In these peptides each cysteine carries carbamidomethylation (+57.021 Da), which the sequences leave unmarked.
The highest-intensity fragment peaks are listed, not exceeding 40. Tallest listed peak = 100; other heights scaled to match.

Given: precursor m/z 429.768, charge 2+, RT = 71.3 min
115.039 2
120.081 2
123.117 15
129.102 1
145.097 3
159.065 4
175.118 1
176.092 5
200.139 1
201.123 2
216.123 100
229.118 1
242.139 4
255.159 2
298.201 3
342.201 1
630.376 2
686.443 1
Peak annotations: 686.443 [y6] | 129.102 [y1-H2O] | 145.097 [a2]
Ranking:
1. TADLLVVK	60%
Neutral mass: 857.521 Da

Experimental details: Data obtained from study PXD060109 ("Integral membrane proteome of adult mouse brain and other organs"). The biological source of the sample is Mus musculus. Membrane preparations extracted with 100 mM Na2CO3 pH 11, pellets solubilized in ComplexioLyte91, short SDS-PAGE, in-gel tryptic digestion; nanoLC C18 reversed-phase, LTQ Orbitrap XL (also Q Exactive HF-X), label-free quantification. Experimental condition: genotype: wild type; material: forebrain; extract: integral membrane fraction (carbonate-extracted); time: adult. Enzyme: trypsin.